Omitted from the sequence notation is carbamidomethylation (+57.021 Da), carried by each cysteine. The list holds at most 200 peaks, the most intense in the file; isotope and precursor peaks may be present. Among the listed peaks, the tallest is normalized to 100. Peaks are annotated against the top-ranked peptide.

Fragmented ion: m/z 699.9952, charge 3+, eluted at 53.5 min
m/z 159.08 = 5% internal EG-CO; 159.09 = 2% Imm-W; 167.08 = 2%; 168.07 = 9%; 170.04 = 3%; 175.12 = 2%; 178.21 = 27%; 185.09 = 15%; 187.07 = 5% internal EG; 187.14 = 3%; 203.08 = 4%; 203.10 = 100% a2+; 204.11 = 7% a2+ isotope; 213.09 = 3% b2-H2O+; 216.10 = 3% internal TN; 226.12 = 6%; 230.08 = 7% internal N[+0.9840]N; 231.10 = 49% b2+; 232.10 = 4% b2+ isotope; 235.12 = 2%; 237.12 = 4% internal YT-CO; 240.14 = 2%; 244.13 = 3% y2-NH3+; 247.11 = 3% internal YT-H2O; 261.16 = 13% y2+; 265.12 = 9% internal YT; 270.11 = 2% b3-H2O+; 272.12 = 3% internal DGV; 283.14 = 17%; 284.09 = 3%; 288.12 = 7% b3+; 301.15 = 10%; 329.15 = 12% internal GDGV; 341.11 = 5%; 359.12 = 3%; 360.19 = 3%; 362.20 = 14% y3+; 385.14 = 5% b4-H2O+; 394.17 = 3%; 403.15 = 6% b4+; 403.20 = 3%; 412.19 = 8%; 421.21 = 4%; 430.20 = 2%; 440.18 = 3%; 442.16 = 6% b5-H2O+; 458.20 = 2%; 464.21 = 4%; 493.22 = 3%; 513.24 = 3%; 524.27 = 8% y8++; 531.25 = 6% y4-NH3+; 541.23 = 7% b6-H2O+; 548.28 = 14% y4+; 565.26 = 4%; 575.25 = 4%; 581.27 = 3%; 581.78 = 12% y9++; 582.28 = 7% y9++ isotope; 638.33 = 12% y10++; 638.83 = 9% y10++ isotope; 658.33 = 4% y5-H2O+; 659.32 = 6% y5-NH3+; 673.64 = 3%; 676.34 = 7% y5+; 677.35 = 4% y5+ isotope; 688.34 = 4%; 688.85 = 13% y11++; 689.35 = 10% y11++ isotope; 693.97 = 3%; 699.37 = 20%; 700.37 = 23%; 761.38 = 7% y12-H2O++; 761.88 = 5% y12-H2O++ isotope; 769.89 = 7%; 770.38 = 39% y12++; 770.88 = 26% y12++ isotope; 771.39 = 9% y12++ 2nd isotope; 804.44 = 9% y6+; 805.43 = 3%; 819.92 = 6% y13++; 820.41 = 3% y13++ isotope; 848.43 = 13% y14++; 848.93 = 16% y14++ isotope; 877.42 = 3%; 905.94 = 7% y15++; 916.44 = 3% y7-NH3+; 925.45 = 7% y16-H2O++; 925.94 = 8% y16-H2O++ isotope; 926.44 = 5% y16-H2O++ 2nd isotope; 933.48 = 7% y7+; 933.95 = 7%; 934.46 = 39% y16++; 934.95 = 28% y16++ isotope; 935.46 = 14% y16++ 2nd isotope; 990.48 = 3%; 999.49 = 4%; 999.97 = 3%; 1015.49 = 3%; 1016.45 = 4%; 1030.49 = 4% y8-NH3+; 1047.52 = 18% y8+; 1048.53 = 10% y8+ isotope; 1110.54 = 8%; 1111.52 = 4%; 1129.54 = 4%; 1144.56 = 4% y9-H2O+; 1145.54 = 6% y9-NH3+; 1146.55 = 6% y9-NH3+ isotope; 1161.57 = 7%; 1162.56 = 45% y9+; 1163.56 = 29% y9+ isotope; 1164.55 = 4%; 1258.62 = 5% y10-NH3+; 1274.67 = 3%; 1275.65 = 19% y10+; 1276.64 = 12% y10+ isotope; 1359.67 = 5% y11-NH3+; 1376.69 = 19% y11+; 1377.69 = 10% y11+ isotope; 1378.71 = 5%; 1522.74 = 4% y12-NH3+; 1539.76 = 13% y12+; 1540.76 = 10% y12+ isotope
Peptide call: TEGDGVYTLN[+0.9840]NEKQWTNK
Posterior probability: 0.99
Error: -0.6 ppm | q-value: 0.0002

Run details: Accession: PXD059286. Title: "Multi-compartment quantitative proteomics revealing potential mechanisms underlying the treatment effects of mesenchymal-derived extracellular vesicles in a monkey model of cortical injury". Organism of origin: Macaca mulatta. Sample conditions: material: depleted plasma; health: cortical injury of primary motor cortex; time: 14 days after injury (before second infusion). The peptides come from proteins digested with trypsin. Fragment spectra were generated by HCD and measured on Orbitrap Fusion Lumos.